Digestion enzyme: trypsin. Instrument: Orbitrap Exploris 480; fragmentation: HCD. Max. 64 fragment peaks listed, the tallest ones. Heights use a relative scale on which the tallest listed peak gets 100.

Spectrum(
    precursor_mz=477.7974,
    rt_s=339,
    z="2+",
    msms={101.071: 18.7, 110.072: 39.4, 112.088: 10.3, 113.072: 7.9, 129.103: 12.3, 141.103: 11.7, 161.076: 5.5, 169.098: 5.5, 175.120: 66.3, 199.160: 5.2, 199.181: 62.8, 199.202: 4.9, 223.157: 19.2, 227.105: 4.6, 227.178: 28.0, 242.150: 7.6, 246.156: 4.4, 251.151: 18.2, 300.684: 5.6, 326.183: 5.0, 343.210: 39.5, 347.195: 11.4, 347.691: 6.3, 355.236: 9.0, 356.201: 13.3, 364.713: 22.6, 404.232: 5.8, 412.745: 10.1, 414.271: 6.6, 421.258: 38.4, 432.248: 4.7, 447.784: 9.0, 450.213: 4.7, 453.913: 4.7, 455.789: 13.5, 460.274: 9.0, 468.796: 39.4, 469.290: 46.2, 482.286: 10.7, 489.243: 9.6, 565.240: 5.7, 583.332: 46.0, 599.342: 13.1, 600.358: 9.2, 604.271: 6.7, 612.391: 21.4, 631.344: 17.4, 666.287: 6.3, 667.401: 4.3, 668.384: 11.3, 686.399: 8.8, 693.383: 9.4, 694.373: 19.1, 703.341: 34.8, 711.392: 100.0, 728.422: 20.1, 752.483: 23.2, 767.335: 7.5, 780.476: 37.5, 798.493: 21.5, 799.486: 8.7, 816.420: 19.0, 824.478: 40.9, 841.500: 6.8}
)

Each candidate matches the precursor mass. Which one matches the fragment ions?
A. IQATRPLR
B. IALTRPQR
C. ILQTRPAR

Option C. In terms of matched b and y ions, the counts are 6 for A, 4 for B and 13 for C.

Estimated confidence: almost certain, 99%
Fragment assignments: 711.392 y_6-NH3 | 175.120 y_1 | 199.181 a_2 | 469.290 precursor-NH3 2+ | 583.332 y_5-NH3 | 824.478 y_7-NH3 | 343.210 y_3 | 468.796 precursor-H2O 2+ | 421.258 y_7 2+ | 780.476 b_7 | 227.178 b_2 | 752.483 a_7 | 364.713 y_6 2+ | 612.391 b_5 | 728.422 y_6 | 101.071 immonium Q | 356.201 y_6-NH3 2+ | 141.103 int. PA-CO | 482.286 y_4-NH3 | 112.088 immonium R-NH3 | 412.745 y_7-NH3 2+ | 600.358 y_5 | 355.236 b_3 | 242.150 int. LQ | 841.500 y_7 | 300.684 y_5 2+ | 169.098 int. PA | 326.183 y_3-NH3 | 246.156 y_2
Another precursor seems to contribute: GMTTDAM[Oxidation]GR (2+, m/z 478.20): 450.213 y_4 | 565.240 y_5 | 666.287 y_6 | 767.335 y_7